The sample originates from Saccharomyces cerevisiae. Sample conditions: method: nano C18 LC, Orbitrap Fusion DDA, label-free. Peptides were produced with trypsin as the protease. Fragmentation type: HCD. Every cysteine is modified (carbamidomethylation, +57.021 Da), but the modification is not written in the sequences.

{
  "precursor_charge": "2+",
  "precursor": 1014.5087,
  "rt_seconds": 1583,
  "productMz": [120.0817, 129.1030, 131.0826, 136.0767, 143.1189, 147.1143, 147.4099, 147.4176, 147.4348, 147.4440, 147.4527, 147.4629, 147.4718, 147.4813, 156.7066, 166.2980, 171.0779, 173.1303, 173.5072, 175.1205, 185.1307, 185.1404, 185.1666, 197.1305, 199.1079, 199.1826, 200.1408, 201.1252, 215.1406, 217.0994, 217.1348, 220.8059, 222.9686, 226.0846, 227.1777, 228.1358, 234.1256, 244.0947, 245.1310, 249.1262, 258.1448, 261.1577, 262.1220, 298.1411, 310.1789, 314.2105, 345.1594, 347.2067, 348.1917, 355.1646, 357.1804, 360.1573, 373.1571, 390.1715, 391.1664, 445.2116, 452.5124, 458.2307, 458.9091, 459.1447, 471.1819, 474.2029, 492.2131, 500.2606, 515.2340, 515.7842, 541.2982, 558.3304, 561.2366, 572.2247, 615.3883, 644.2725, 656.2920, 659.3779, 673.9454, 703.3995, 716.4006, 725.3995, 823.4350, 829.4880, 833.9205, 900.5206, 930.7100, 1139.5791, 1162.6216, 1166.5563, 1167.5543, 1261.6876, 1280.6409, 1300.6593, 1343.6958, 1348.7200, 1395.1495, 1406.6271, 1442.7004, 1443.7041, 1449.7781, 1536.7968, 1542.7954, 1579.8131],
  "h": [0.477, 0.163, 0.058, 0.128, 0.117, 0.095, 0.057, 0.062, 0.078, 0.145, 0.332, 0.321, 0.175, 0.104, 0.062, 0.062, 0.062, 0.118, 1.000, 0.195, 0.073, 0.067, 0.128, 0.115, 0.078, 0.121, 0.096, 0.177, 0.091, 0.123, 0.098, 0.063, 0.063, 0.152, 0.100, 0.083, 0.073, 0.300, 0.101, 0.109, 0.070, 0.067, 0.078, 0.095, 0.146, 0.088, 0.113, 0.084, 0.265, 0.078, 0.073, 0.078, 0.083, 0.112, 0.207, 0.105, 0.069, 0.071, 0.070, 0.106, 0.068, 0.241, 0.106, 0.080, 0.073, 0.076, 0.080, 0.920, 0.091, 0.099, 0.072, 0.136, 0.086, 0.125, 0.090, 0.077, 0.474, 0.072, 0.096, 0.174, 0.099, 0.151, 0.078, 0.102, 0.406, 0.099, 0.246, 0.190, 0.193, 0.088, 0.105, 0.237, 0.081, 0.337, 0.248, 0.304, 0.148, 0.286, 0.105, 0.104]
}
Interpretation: ENFTSTSVFDALGTPLSNK [99%]
Calculated mass: 2026.9848 Da
Bond coverage: 15 of 18
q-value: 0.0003
Species: Saccharomyces cerevisiae
Cleavage: one end was not made by the enzyme
Fragment ions: 120.0817 [immonium F], 129.1030 [y1-H2O], 147.1143 [y1], 226.0846 [b2-H2O], 244.0947 [b2], 261.1577 [y2], 348.1917 [y3], 357.1804 [internal DALG], 373.1571 [b3-H2O], 391.1664 [b3], 474.2029 [b4-H2O], 492.2131 [b4], 541.2982 [y5-NH3], 558.3304 [y5], 561.2366 [b5-H2O], 659.3779 [y6], 716.4006 [y7], 829.4880 [y8], 900.5206 [y9], 1162.6216 [y11], 1261.6876 [y12], 1348.7200 [y13], 1449.7781 [y14], 1536.7968 [y15]